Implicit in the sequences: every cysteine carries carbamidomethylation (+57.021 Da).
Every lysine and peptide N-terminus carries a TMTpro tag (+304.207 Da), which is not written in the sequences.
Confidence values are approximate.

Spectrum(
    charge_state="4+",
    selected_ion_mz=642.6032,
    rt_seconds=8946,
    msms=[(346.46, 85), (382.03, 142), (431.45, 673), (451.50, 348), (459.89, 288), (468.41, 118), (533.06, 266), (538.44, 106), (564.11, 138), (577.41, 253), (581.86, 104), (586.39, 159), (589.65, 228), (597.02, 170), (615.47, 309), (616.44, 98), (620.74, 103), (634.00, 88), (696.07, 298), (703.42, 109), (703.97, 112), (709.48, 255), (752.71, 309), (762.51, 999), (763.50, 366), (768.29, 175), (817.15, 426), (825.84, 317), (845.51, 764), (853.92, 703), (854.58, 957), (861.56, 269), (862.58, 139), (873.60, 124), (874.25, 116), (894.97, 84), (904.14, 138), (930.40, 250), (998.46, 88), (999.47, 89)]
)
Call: FYFVGDEDLLEIIGNSK, almost certain, 99%
Modifications: only the fixed ones; Molecular formula: C107[13C]14H185N21[15N]4O35; Calculated monoisotopic mass: 2566.3816 Da; Matched intensity: 64%; Bond coverage: 13 of 16; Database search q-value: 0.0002; Source protein: Cytoplasmic dynein 1 heavy chain 1 (Dync1h1, Q9JHU4)
Interpreted peaks: b4++ at 431.45, y1 at 451.50, y6++ at 468.41, y7++ at 533.06, y2 at 538.44, y8++ at 589.65, b2 at 615.47, b2 13C at 616.44, b9++ at 696.07, y10++ at 703.42, y4 at 709.48, b10++ at 752.71, b3 at 762.51, b3 13C at 763.50, y11++ at 768.29, b11++ at 817.15, y12++ at 825.84, y13++ at 853.92, b4 at 861.56, b4 13C at 862.58, b12++ at 873.60, b13++ at 930.40

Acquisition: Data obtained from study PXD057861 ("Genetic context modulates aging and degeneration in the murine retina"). Species: Mus musculus. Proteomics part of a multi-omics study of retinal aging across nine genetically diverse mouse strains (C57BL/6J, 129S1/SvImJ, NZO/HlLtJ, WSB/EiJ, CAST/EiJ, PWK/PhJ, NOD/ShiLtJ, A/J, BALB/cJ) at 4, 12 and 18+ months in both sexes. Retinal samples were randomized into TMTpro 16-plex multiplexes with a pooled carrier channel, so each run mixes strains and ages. Conditions of this sample: material: retina; mixed conditions: nine mouse strains at 4, 12 and 18 months, both sexes, plus pooled carrier channel. Enzymatic digestion was performed using trypsin. The measurements used Orbitrap Eclipse as the mass spectrometer and CID for fragmentation. Fragment tolerance: 0.5 m/z.